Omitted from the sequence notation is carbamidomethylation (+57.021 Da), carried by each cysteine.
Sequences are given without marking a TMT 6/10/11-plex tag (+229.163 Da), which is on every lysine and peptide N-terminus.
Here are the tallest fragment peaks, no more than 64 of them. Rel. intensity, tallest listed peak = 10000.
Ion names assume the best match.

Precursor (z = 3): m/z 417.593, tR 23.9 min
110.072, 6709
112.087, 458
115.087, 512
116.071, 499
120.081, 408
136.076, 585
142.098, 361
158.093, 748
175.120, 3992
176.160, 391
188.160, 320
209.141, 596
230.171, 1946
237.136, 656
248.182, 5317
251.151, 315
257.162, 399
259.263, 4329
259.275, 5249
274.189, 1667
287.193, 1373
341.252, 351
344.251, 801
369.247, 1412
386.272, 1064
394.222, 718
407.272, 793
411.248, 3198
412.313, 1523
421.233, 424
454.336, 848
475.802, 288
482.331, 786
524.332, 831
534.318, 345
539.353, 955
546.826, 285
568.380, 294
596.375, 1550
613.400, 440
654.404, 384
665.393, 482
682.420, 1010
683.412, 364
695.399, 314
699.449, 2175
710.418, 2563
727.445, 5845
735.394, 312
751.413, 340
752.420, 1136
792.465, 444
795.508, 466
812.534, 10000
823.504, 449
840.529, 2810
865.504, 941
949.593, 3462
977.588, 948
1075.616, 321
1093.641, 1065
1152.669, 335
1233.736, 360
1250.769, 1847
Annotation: 812.534 (a6), 110.072 (imm. H), 727.445 (b5), 175.120 (y1), 949.593 (a7), 411.248 (y3), 840.529 (b6), 710.418 (b5-NH3), 699.449 (a5), 230.171 (whole tag), 1250.769 (precursor), 274.189 (y2), 596.375 (b4-NH3), 752.420 (y7), 386.272 (b1), 539.353 (b3-NH3), 977.588 (b7), 865.504 (y8), 524.332 (y4), 482.331 (b2-NH3), 158.093 (y1-NH3), 394.222 (y3-NH3), 237.136 (internal HV), 209.141 (internal HV-CO), 112.087 (imm. R-NH3), 823.504 (b6-NH3), 613.400 (b4), 257.162 (y2-NH3), 251.151 (internal LH), 695.399 (y6), 735.394 (y7-NH3)
Peptide: RIGGNLHVR (confident, 99%)
Mods: only the fixed ones
Calculated monoisotopic mass: 1249.7570 Da
Cleavages seen: 8 of 8
Taxon: Bacillus subtilis
Measured neutral mass: 1249.757 Da

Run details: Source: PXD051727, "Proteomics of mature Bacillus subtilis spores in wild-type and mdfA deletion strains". This sample is of Bacillus subtilis PY79 origin. Recorded for this sample: strain: PY79; material: mature spores; extract: high pH reversed-phase peptide fraction; fraction: 8. Proteins were subjected to digestion with trypsin. MS used: Orbitrap Fusion.